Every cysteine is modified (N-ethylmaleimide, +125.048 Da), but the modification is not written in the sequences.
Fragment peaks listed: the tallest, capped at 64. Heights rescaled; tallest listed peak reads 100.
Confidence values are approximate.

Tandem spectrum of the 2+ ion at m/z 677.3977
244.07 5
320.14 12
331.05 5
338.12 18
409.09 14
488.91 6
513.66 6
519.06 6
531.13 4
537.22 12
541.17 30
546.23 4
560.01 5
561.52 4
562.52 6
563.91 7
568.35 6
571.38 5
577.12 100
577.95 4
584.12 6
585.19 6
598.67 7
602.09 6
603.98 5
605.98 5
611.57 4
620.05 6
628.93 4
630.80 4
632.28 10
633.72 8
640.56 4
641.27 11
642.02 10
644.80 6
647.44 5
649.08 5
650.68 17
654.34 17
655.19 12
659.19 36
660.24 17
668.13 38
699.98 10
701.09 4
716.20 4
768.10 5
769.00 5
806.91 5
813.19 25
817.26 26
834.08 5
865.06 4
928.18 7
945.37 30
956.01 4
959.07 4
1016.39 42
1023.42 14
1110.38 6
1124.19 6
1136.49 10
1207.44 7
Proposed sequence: SLHAQYIPIIAK
ID confidence: 0.99
Elemental formula: C64H104N16O16
Backbone bonds with an ion: 10 of 11
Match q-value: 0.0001
Neutral mass: 1352.781 Da
Stretches of unproven order: P8-I9
Peaks accounted for:
ion	m/z
b(3)-H2O	320.14
y(3)	331.05
b(3)	338.12
b(4)	409.09
b(5)-H2O	519.06
b(5)	537.22
y(5)	541.17
y(10)²⁺	577.12
y(11)²⁺	633.72
y(6)	654.34
parent-H2O²⁺	668.13
b(6)	699.98
b(6)+i	701.09
b(7)	813.19
y(7)	817.26
y(8)	945.37
y(9)	1016.39
b(9)	1023.42
b(10)	1136.49
b(11)	1207.44

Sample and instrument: enzyme=trypsin. Acquisition: CID on Orbitrap Fusion Lumos. Expect fragment mass errors of up to 0.5 m/z.